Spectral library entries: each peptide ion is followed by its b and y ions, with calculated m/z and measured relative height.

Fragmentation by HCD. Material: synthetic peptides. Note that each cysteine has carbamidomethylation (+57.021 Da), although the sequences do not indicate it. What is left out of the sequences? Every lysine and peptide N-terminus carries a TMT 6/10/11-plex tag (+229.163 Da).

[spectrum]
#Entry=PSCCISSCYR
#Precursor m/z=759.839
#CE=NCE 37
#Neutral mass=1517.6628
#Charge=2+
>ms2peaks
- 734.316 [999] b(4)
- 847.400 [709] b(5)
- 1344.558 [629] b(9)
- 934.432 [619] b(6)
- 175.119 [599] y(1)
- 1192.454 [509] y(9)
- 1021.464 [490] b(7)
- 1105.422 [440] y(8)
- 1181.495 [440] b(8)
- 945.392 [390] y(7)
- 672.277 [300] y(5)
- 574.286 [260] b(3)
- 785.361 [260] y(6)
- 414.255 [200] b(2)
- 585.245 [160] y(4)
- 338.182 [150] y(2)
- 498.213 [110] y(3)

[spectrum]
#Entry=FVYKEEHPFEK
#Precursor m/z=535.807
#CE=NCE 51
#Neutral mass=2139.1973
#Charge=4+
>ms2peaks
- 505.318 [999] y(2)
- 652.387 [989] y(3)
- 377.239 [859] b(1)
- 376.276 [849] y(1)
- 476.307 [709] b(2)
- 563.339 [340] b(5)++
- 639.370 [300] b(3)
- 749.440 [290] y(4)
- 498.818 [280] b(4)++
- 627.860 [150] b(6)++
- 751.424 [90] y(8)++
- 996.628 [30] b(4)

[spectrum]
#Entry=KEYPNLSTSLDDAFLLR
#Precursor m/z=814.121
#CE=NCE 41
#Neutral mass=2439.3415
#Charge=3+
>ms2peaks
- 545.818 [999] b(5)++
- 358.739 [919] b(2)++
- 619.393 [719] y(5)
- 175.119 [529] y(1)
- 440.271 [500] b(3)++
- 734.420 [360] y(6)
- 602.361 [240] b(6)++
- 716.471 [210] b(2)
- 488.797 [170] b(4)++
- 645.877 [150] b(7)++
- 587.428 [140] b(1)
- 849.446 [140] y(7)
- 1237.642 [140] y(11)
- 879.534 [130] b(3)
- 1049.563 [130] y(9)
- 294.218 [110] b(1)++
- 911.485 [100] b(12)++
- 1150.610 [100] y(10)
- 548.355 [80] y(4)
- 696.400 [80] b(8)++
- 1090.630 [80] b(5)
- 288.203 [70] y(2)
- 401.287 [70] y(3)
- 962.531 [70] y(8)
- 739.916 [50] b(9)++
- 1561.822 [50] y(14)
- 853.972 [40] b(11)++
- 1350.726 [30] y(12)
- 947.004 [20] b(13)++
- 1133.622 [20] b(16)++
- 1464.769 [20] y(13)
- 1203.714 [10] b(6)

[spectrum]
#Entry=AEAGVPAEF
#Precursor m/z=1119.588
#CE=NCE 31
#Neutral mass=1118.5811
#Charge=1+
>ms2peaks
- 558.308 [999] b(4)
- 657.377 [719] b(5)
- 430.250 [170] b(2)
- 501.287 [150] b(3)
- 463.219 [80] y(4)
- 301.207 [60] b(1)
- 954.509 [50] b(8)
- 825.467 [40] b(7)
- 754.430 [20] b(6)
- 295.129 [10] y(2)